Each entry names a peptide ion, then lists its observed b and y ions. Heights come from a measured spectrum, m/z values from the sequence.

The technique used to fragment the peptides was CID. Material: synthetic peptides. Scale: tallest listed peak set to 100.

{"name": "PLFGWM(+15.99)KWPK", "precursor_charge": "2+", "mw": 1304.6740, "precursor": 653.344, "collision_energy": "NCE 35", "peaks": [[211.144,13.20,"b2"],[244.166,32.96,"y2"],[353.191,0.25,"y5^2"],[358.213,8.07,"b3"],[415.234,4.49,"b4"],[430.245,25.88,"y3"],[438.725,0.56,"b7^2"],[446.231,2.91,"y6^2"],[474.742,3.40,"y7^2"],[531.765,5.02,"b8^2"],[548.276,100.00,"y8^2"],[558.340,9.78,"y4"],[580.292,9.58,"b9^2"],[601.313,9.36,"b5"],[604.818,35.94,"y9^2"],[705.375,14.53,"y5"],[748.349,5.92,"b6"],[876.444,23.74,"b7"],[891.455,10.55,"y6"],[948.476,36.30,"y7"],[1062.523,53.32,"b8"],[1095.544,42.07,"y8"],[1159.576,0.91,"b9"],[1208.629,2.92,"y9"]]}

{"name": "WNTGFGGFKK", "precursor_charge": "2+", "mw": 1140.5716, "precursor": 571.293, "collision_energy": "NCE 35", "peaks": [[275.208,2.96,"y2"],[301.130,28.03,"b2"],[342.197,1.21,"y6^2"],[370.708,1.00,"y7^2"],[402.177,9.39,"b3"],[421.232,7.34,"y8^2"],[422.276,2.59,"y3"],[459.199,1.88,"b4"],[478.253,16.21,"y9^2"],[479.298,1.90,"y4"],[536.319,23.50,"y5"],[606.267,2.81,"b5"],[663.289,1.25,"b6"],[683.388,11.52,"y6"],[720.310,0.95,"b7"],[740.409,45.14,"y7"],[841.457,100.00,"y8"],[867.378,2.16,"b8"],[955.500,19.93,"y9"],[995.473,15.33,"b9"]]}

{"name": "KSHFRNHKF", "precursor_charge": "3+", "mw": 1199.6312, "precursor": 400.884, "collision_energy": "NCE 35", "peaks": [[147.594,1.22,"y2^2"],[166.086,31.74,"y1"],[177.100,17.37,"b3^2"],[216.124,2.43,"y3^2"],[216.134,2.43,"b2"],[294.181,14.86,"y2"],[328.685,5.81,"b5^2"],[385.706,9.36,"b6^2"],[424.730,7.12,"y6^2"],[454.236,21.48,"b7^2"],[493.259,37.21,"y7^2"],[500.262,1.09,"b4"],[518.283,100.00,"b8^2"],[536.775,92.09,"y8^2"],[545.283,7.84,"y4"],[656.363,3.17,"b5"]]}

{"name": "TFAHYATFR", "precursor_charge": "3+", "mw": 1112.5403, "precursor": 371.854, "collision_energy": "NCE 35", "peaks": [[161.597,0.04,"y2^2"],[175.119,0.23,"y1"],[212.121,0.18,"y3^2"],[229.113,0.57,"b4^2"],[247.640,0.19,"y4^2"],[249.123,10.19,"b2"],[310.645,0.71,"b5^2"],[320.160,0.88,"b3"],[322.187,0.94,"y2"],[329.171,2.19,"y5^2"],[346.164,1.75,"b6^2"],[396.687,0.30,"b7^2"],[397.701,2.82,"y6^2"],[423.235,3.92,"y3"],[433.219,100.00,"y7^2"],[457.219,1.45,"b4"],[470.222,0.51,"b8^2"],[494.272,2.28,"y4"],[506.754,31.25,"y8^2"],[620.283,0.06,"b5"],[657.336,3.78,"y5"],[691.320,0.15,"b6"],[792.367,0.04,"b7"],[794.394,0.06,"y6"]]}

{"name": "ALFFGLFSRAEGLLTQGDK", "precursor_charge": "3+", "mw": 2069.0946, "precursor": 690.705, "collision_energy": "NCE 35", "peaks": [[262.140,1.93,"y2"],[319.161,8.42,"y3"],[331.179,1.94,"y6^2"],[332.197,14.69,"b3"],[387.721,2.92,"y7^2"],[416.232,5.05,"y8^2"],[447.220,13.81,"y4"],[479.265,6.78,"b4"],[480.753,4.28,"y9^2"],[516.272,1.78,"y10^2"],[520.290,22.71,"b9^2"],[536.287,4.59,"b5"],[548.267,61.13,"y5"],[555.808,22.53,"b10^2"],[620.330,27.83,"b11^2"],[637.839,23.10,"y12^2"],[648.840,18.41,"b12^2"],[649.371,39.94,"b6"],[661.352,54.64,"y6"],[705.382,50.34,"b13^2"],[711.373,23.61,"y13^2"],[761.924,50.78,"b14^2"],[767.915,9.25,"y14^2"],[774.436,6.30,"y7"],[796.426,100.00,"y15^2"],[796.439,100.00,"b7"],[831.457,46.66,"y8"],[869.960,86.23,"y16^2"],[883.471,5.77,"b8"],[904.988,7.50,"b17^2"],[960.500,14.06,"y9"],[962.502,10.68,"b18^2"],[1000.036,2.20,"y18^2"],[1031.537,11.53,"y10"],[1039.572,5.37,"b9"],[1110.609,4.34,"b10"],[1239.652,4.70,"b11"],[1296.674,5.68,"b12"],[1409.758,3.32,"b13"],[1522.842,0.62,"b14"]]}

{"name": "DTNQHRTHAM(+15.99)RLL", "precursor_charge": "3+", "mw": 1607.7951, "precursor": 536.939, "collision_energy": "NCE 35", "peaks": [[201.147,4.90,"y3^2"],[217.082,6.89,"b2"],[245.186,3.39,"y2"],[310.183,2.14,"y5^2"],[331.125,4.63,"b3"],[376.675,9.19,"b6^2"],[378.713,14.39,"y6^2"],[401.287,6.59,"y3"],[427.199,12.51,"b7^2"],[429.237,11.73,"y7^2"],[459.183,24.95,"b4"],[495.729,30.56,"b8^2"],[507.287,73.83,"y8^2"],[531.247,29.58,"b9^2"],[548.323,8.82,"y4"],[575.817,100.00,"y9^2"],[596.242,12.11,"b5"],[604.765,2.43,"b10^2"],[619.360,29.33,"y5"],[639.846,51.52,"y10^2"],[682.815,5.45,"b11^2"],[696.867,71.61,"y11^2"],[739.357,13.41,"b12^2"],[747.391,2.41,"y12^2"],[752.343,13.34,"b6"],[756.419,9.58,"y6"],[853.391,5.07,"b7"],[857.466,8.41,"y7"],[990.450,0.72,"b8"],[1013.567,0.12,"y8"],[1061.487,0.10,"b9"],[1208.523,0.18,"b10"]]}

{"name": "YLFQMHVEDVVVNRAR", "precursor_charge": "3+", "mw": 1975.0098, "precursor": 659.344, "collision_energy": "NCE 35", "peaks": [[246.156,0.41,"y2"],[277.155,6.51,"b2"],[308.188,0.39,"y5^2"],[402.257,0.15,"y3"],[407.256,18.14,"y7^2"],[410.694,0.16,"b6^2"],[424.223,1.70,"b3"],[460.228,2.99,"b7^2"],[464.770,2.39,"y8^2"],[516.300,1.06,"y4"],[524.750,0.64,"b8^2"],[529.291,9.46,"y9^2"],[552.282,2.84,"b4"],[578.825,6.61,"y10^2"],[582.263,1.25,"b9^2"],[615.369,1.48,"y5"],[647.355,34.30,"y11^2"],[683.322,1.72,"b5"],[712.875,34.91,"y12^2"],[776.904,30.32,"y13^2"],[787.887,0.79,"b13^2"],[813.505,2.26,"y7"],[820.381,1.69,"b6"],[850.438,100.00,"y14^2"],[865.938,0.98,"b14^2"],[901.456,4.71,"b15^2"],[906.981,2.75,"y15^2"],[919.449,7.59,"b7"],[928.532,5.09,"y8"],[1048.492,0.89,"b8"],[1057.575,1.54,"y9"],[1163.519,4.32,"b9"],[1262.587,0.23,"b10"]]}

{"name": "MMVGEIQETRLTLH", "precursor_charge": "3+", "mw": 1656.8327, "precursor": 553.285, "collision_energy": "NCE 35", "peaks": [[156.077,0.15,"y1"],[242.150,0.17,"y4^2"],[263.088,9.22,"b2"],[269.161,0.35,"y2"],[320.200,0.22,"y5^2"],[362.157,3.51,"b3"],[370.724,0.65,"y6^2"],[419.178,0.46,"b4"],[435.246,0.79,"y7^2"],[483.293,0.64,"y4"],[499.275,2.06,"y8^2"],[588.281,0.26,"b10^2"],[620.338,3.27,"y10^2"],[639.394,0.27,"y5"],[644.823,0.22,"b11^2"],[648.849,40.87,"y11^2"],[661.305,0.37,"b6"],[695.347,0.19,"b12^2"],[698.383,100.00,"y12^2"],[740.441,0.35,"y6"],[751.889,0.21,"b13^2"],[763.903,21.30,"y13^2"],[789.363,0.30,"b7"],[869.484,0.31,"y7"],[918.406,0.25,"b8"],[997.543,0.14,"y8"],[1019.454,0.07,"b9"],[1110.627,0.03,"y9"],[1175.555,0.01,"b10"]]}

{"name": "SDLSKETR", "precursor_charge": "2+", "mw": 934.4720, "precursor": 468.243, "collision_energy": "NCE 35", "peaks": [[175.119,11.77,"y1"],[203.066,6.63,"b2"],[266.142,1.79,"b5^2"],[267.156,2.93,"y4^2"],[276.167,55.37,"y2"],[310.672,9.47,"y5^2"],[316.150,9.53,"b3"],[367.214,100.00,"y6^2"],[403.182,6.78,"b4"],[405.209,19.56,"y3"],[424.727,13.87,"y7^2"],[531.277,4.49,"b5"],[533.304,20.64,"y4"],[620.336,49.95,"y5"],[660.320,29.37,"b6"],[733.420,9.29,"y6"],[761.368,2.57,"b7"],[848.447,0.57,"y7"]]}

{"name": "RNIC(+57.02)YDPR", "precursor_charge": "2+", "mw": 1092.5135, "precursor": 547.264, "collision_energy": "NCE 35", "peaks": [[175.119,4.06,"y1"],[272.172,72.36,"y2"],[354.168,0.02,"b5^2"],[355.650,0.01,"y5^2"],[384.235,0.02,"b3"],[387.199,0.02,"y3"],[412.192,0.03,"y6^2"],[469.213,0.02,"y7^2"],[707.329,0.07,"b5"],[822.356,100.00,"b6"],[823.377,35.40,"y6"],[919.409,0.17,"b7"],[937.420,0.18,"y7"]]}

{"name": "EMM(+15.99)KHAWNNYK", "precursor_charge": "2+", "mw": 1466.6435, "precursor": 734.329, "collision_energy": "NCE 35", "peaks": [[261.090,7.06,"b2"],[310.176,9.32,"y2"],[337.143,2.08,"b5^2"],[398.193,6.67,"y6^2"],[408.126,3.37,"b3"],[424.219,12.09,"y3"],[466.722,8.69,"y7^2"],[530.770,3.33,"y8^2"],[536.221,4.84,"b4"],[538.262,27.39,"y4"],[579.745,10.28,"b9^2"],[604.287,25.10,"y9^2"],[661.276,42.65,"b10^2"],[724.341,100.00,"y5"],[744.317,13.33,"b6"],[795.378,31.64,"y6"],[930.396,3.48,"b7"],[932.437,73.58,"y7"],[1044.439,2.78,"b8"],[1060.532,5.81,"y8"],[1158.482,2.65,"b9"],[1207.568,9.77,"y9"],[1321.545,5.76,"b10"]]}

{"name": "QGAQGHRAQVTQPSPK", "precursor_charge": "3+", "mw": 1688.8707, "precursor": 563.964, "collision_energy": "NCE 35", "peaks": [[186.087,1.95,"b2"],[214.629,0.79,"y4^2"],[244.166,28.49,"y2"],[257.124,12.15,"b3"],[290.135,3.36,"b6^2"],[329.182,6.34,"y6^2"],[331.198,4.78,"y3"],[368.186,10.85,"b7^2"],[378.716,12.55,"y7^2"],[385.183,3.70,"b4"],[403.704,5.77,"b8^2"],[428.250,18.27,"y4"],[442.204,10.41,"b5"],[442.745,10.41,"y8^2"],[467.734,16.94,"b9^2"],[478.264,22.94,"y9^2"],[517.268,31.57,"b10^2"],[556.309,100.00,"y5"],[556.315,100.00,"y10^2"],[579.263,5.31,"b6"],[624.844,35.57,"y11^2"],[653.355,68.46,"y12^2"],[657.357,37.43,"y6"],[680.347,16.76,"b13^2"],[717.384,47.34,"y13^2"],[723.863,21.17,"b14^2"],[735.365,19.71,"b7"],[752.903,39.99,"y14^2"],[756.425,15.15,"y7"],[772.390,45.85,"b15^2"],[781.413,47.09,"y15^2"],[806.402,7.78,"b8"],[884.484,6.54,"y8"],[934.460,0.36,"b9"],[955.521,8.19,"y9"],[1134.576,0.63,"b11"],[1262.635,0.58,"b12"]]}